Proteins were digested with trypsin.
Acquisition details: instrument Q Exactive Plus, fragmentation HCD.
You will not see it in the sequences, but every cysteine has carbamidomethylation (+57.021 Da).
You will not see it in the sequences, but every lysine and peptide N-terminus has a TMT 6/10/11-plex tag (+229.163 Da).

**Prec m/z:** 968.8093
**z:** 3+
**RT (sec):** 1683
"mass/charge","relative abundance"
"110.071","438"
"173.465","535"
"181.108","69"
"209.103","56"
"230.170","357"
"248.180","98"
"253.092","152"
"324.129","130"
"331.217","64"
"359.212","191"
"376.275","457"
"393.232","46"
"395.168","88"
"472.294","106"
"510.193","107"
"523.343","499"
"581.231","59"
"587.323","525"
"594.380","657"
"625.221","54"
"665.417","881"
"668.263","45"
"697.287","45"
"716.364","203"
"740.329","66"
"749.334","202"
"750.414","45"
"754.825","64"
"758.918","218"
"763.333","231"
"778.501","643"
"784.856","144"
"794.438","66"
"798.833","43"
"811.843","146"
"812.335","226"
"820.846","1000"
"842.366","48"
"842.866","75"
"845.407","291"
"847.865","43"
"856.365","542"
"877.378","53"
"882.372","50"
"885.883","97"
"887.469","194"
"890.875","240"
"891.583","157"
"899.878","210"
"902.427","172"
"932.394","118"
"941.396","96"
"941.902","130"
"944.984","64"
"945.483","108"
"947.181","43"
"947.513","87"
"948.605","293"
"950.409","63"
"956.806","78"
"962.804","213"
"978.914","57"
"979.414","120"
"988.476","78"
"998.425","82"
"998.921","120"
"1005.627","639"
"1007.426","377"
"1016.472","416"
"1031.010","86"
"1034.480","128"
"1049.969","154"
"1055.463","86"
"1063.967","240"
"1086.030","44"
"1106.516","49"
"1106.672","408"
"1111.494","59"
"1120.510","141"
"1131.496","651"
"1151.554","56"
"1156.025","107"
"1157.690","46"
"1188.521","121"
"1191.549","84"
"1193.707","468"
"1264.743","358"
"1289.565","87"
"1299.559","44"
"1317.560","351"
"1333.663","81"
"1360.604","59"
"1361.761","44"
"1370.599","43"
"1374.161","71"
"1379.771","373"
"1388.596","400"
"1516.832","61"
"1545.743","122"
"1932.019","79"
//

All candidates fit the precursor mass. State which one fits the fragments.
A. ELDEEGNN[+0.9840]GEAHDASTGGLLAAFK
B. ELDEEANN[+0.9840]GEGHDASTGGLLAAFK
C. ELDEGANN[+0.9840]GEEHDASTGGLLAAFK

A.

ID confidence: very high
Peak annotations: 820.846 (b13 2+), 665.417 (y4), 594.380 (y3), 1131.496 (b8), 778.501 (y5), 1005.627 (y8), 856.365 (b14 2+), 587.323 (b3), 523.343 (y2), 1193.707 (y10), 376.275 (y1), 110.071 (imm. H), 1016.472 (b7), 1106.672 (y9), 1388.596 (b11), 1007.426 (b18 2+), 1379.771 (y12), 1264.743 (y11), 230.170 (whole tag), 1317.560 (b10), 948.605 (y7), 845.407 (b5), 890.875 (b15-H2O 2+), 1063.967 (b19 2+), 763.333 (b12 2+), 812.335 (b13-NH3 2+), 758.918 (y13 2+), 962.804 (prec-H2O 3+), 899.878 (b15 2+), 716.364 (b4), 887.469 (y16 2+), 359.212 (b1), 902.427 (b6), 891.583 (y6), 253.092 (int(HD)), 811.843 (b13-H2O 2+), 1120.510 (b20 2+), 941.902 (b16-H2O 2+ 13C), 324.129 (int(AHD)), 1188.521 (b9), 998.921 (b18-NH3 2+), 979.414 (b17 2+ 13C), 945.483 (y17 2+ 13C), 1156.025 (b21 2+), 472.294 (b2), 941.396 (b16-H2O 2+), 395.168 (int(GEAH)), 1289.565 (a10), 1055.463 (b19-NH3 2+), 1191.549 (b22 2+), 998.425 (b18-H2O 2+), 988.476 (a7), 181.108 (int(AH-CO)), 794.438 (y14 2+), 331.217 (a1), 944.984 (y17 2+), 754.825 (b12-NH3 2+), 950.409 (b16 2+), 1516.832 (y13), 1111.494 (b20-H2O 2+), 1360.604 (a11), 978.914 (b17 2+), 209.103 (int(AH)), 1299.559 (b10-H2O), 1086.030 (y20-H2O 2+), 1361.761 (y12-H2O), 1370.599 (b11-H2O)